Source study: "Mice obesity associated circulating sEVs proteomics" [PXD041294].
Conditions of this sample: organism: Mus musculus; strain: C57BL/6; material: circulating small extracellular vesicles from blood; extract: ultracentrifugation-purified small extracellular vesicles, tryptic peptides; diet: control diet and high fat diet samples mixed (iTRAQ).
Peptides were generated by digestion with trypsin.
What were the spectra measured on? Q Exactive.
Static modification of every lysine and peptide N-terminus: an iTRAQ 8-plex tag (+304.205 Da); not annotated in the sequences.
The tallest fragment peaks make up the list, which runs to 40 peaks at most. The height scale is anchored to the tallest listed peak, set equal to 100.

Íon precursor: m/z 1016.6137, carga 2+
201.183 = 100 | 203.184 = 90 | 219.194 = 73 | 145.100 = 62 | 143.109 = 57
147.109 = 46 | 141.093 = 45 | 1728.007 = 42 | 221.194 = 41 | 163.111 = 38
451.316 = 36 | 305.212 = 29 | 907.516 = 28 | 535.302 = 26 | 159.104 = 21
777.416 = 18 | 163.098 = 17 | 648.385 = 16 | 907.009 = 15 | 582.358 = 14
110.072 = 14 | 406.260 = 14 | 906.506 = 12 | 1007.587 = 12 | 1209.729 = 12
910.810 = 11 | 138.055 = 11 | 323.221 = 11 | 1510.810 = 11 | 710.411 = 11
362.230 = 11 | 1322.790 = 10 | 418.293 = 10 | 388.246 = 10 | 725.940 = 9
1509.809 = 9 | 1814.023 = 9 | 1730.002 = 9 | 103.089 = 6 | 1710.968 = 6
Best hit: TEIEKLQMK [near certain, 99%]
Modifications: only the fixed ones
Formula: C69[13C]21H158N21[15N]3O25S
Monoisotopic mass: 2031.2166 Da
Precursor mass error: -1.9 ppm
Matched intensity: 19%
Bond coverage: 8 of 8
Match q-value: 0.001
Interpreted peaks: 451.32 is y1; 305.21 is tag ion; 535.30 is b2; 777.42 is b4; 648.39 is b3; 582.36 is y2; 406.26 is b1; 1209.73 is b5; 710.41 is y3; 1322.79 is b6; 725.94 is b7++